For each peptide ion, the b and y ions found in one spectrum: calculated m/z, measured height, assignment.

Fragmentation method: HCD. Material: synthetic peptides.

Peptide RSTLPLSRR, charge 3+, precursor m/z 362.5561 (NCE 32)
166.114(30) y2++
175.119(809) y1
209.630(40) y3++
244.140(100) b2
266.172(30) y4++
314.698(390) y5++
331.220(30) y2
345.188(769) b3
371.240(30) y6++
418.252(290) y3
421.764(80) y7++
456.275(160) b8++
458.272(999) b4
465.280(689) y8++
531.336(100) y4
628.389(220) y5
668.409(60) b6
755.441(70) b7

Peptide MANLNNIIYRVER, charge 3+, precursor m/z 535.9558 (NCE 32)
175.119(100) y1
203.085(140) b2
317.128(90) b3
361.701(20) y5++
403.230(20) y3
418.243(40) y6++
474.785(30) y7++
531.806(100) y8++
588.828(400) y9++
645.370(350) y10++
702.391(999) y11++
722.394(10) y5
737.910(789) y12++
835.478(10) y6

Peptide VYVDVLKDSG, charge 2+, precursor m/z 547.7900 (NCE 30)
163.071(30) y2
263.139(989) b2
278.098(10) y3
362.207(110) b3
406.193(210) y4
416.724(60) y8++
466.758(10) b8++
477.234(120) b4
498.256(60) y9++
510.274(10) b9++
519.277(270) y5
576.303(40) b5
618.346(190) y6
689.387(20) b6
733.373(619) y7
832.441(999) y8
932.509(30) b8
995.504(140) y9

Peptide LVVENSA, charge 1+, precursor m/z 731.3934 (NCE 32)
177.087(110) y2
213.160(999) b2
291.130(220) y3
312.228(380) b3
441.271(160) b4
519.241(60) y5
555.314(60) b5
642.346(60) b6

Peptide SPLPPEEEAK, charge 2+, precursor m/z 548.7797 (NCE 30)
147.113(30) y1
185.092(230) b2
218.150(20) y2
298.176(150) b3
351.669(10) y6++
395.229(20) b4
400.195(320) y7++
456.737(30) y8++
476.235(10) y4
505.264(20) y9++
605.278(10) y5
702.330(200) y6
799.383(999) y7
879.409(10) b8
912.467(120) y8

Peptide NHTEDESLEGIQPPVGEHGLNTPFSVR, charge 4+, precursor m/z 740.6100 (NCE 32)
175.119(70) y1
252.109(60) b2
274.187(10) y2
303.174(20) y5++
353.157(20) b3
361.219(10) y3
407.154(20) b7++
463.696(10) b8++
482.199(30) b4
508.288(10) y4
528.217(40) b9++
536.283(50) y15+++
556.728(40) b10++
564.301(40) y10++
597.226(40) b5
605.341(110) y5
657.333(50) y12++
706.388(30) y6
706.868(30) y13++
726.269(70) b6
755.394(190) y14++
788.405(20) y22+++
803.920(999) y15++
813.301(140) b7
820.431(60) y7
867.950(20) y16++
926.385(70) b8
933.515(30) y8
953.003(20) y18++
990.537(80) y9
1017.524(20) y19++
1055.428(60) b9
1112.449(200) b10
1127.596(40) y10
1225.533(40) b11
1226.572(20) b23++
1313.660(40) y12
1509.781(30) y14
1606.834(20) y15